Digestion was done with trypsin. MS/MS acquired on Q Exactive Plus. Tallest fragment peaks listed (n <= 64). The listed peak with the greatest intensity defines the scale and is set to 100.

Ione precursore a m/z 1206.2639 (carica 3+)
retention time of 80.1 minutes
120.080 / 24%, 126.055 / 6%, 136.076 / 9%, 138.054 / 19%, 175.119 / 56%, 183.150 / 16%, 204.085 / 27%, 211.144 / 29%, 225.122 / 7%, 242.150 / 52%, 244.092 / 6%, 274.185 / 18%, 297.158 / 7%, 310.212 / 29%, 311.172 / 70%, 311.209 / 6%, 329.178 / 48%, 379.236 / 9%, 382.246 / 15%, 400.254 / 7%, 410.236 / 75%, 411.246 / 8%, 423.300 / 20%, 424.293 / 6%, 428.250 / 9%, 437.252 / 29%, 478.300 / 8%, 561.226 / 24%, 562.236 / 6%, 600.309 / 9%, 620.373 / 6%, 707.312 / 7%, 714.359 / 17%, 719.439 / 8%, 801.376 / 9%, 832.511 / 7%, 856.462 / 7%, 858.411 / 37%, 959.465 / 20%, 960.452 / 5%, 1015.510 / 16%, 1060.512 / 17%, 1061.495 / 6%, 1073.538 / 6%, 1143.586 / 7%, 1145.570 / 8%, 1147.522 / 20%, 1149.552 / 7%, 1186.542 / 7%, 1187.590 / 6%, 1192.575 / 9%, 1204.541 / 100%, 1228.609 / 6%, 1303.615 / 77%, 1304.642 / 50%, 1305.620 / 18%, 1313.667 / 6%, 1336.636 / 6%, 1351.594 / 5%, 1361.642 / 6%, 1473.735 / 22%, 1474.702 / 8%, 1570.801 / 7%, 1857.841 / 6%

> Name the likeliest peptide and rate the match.
#1 IQSVPLVIGQFMEMVDQNNGIVGSTTGSNYYVR - confident, 99%

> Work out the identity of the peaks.
120.080: F immonium; 136.076: Y immonium; 175.119: y1+; 183.150: internal-PL-CO; 211.144: internal-PL; 225.122: b2-NH3+; 242.150: b2+; 244.092: internal-DQ; 274.185: y2+; 310.212: internal-VPL; 311.172: b3-H2O+; 329.178: b3+; 400.254: a4+; 410.236: b4-H2O+; 423.300: internal-PLVI; 428.250: b4+; 437.252: y3+; 600.309: y4+; 620.373: b6-H2O+; 714.359: y5+; 719.439: b7-H2O+; 801.376: y6+; 858.411: y7+; 959.465: y8+; 1060.512: y9+; 1147.522: y10+; 1186.542: y11-H2O+; 1204.541: y11+; 1303.615: y12+; 1473.735: y14+

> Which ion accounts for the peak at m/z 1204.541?
m/z 1204.541 is y11+: the last 11 residues (GSTTGSNYYVR), charge 1+.

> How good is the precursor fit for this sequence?
The theoretical value, m/z 1206.2640, yields a relative error of -0.1 ppm.